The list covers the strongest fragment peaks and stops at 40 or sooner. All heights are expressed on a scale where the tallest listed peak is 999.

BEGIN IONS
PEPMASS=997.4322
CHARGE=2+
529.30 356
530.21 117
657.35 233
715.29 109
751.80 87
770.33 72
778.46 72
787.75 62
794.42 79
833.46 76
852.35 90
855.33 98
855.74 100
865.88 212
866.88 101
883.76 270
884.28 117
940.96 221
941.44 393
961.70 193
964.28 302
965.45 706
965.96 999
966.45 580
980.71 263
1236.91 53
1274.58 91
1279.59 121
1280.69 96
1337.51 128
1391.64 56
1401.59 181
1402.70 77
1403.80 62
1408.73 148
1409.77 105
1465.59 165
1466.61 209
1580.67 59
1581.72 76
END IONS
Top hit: M(ox)HEGDEGPGHHHKPGLGEG
ID confidence: 90%
Modified residues: oxidation on M1 | Formula: C82H120N28O29S | Calculated mass: 1992.8497 Da | Precursor mass error: +0.1 ppm | Matched intensity: 25% | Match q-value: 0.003 | Precursor neutral mass: 1992.850 Da | Residues the ladder does not order: M1-H2, G4-D5, G7-H11, P14-G19
Fragment assignments: 529.30 [y6] | 657.35 [y7] | 794.42 [y8] | 1279.59 [y13] | 1408.73 [y14] | 1580.67 [y16] | 855.33 [y17^2+] | 715.29 [b6] | 1337.51 [b12] | 1465.59 [b13] | 1391.64 [y14-NH3] | 530.21 [y6 isotope] | 1280.69 [y13 isotope] | 1409.77 [y14 isotope]

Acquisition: Digestion enzyme: trypsin. Run on Orbitrap Fusion. Expect fragment mass errors of up to 0.5 m/z.